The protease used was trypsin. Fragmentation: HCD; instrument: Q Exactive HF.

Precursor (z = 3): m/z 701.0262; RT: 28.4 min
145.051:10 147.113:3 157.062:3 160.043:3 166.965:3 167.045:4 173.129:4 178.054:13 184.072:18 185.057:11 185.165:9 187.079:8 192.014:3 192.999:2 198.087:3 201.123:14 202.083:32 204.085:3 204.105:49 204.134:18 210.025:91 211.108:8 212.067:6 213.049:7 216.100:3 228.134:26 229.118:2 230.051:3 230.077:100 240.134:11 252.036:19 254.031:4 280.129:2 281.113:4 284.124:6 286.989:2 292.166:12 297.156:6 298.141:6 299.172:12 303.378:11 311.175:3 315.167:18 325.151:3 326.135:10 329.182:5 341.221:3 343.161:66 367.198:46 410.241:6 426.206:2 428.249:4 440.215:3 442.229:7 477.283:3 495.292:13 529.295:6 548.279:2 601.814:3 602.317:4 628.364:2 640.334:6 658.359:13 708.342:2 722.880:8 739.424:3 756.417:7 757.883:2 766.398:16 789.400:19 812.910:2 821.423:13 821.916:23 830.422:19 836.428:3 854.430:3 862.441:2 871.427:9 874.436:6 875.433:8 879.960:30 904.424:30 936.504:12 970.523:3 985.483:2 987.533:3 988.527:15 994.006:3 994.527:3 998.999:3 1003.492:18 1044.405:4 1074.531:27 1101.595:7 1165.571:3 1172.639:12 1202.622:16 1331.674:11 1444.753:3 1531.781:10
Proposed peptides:
- NDIVQSLEKAVDMYKYGK [0.99]
Chemical formula: C93H149N23O30S | Share of listed intensity explained: 60% | Bonds covered: 17 of 17 | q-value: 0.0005
Labelled peaks:
* 147.113 = y1
* 204.134 = y2
* 367.198 = y3
* 495.292 = y4
* 658.359 = y5
* 789.400 = y6
* 904.424 = y7
* 1003.492 = y8
* 1074.531 = y9
* 1202.622 = y10
* 601.814 = y10 2+
* 1331.674 = y11
* 1444.753 = y12
* 722.880 = y12 2+
* 1531.781 = y13
* 766.398 = y13 2+
* 830.422 = y14 2+
* 879.960 = y15 2+
* 936.504 = y16 2+
* 994.006 = y17 2+
* 230.077 = b2
* 343.161 = b3
* 442.229 = b4
* 477.283 = y4-H2O
* 985.483 = y8-H2O
* 757.883 = y13-NH3 2+
* 821.423 = y14-H2O 2+
* 821.916 = y14-NH3 2+
* 212.067 = b2-H2O
* 213.049 = b2-NH3
* 325.151 = b3-H2O
* 326.135 = b3-NH3
* 202.083 = a2
* 315.167 = a3
* 173.129 = internal SL-CO
* 198.087 = internal QS-H2O
* 201.123 = internal SL
* 216.100 = internal QS
* 228.134 = internal VQ
* 229.118 = internal DI
* 292.166 = internal YK
* 329.182 = internal QSL
* 341.221 = internal IVQ
* 428.249 = internal IVQS
* 602.317 = y10 2+ isotope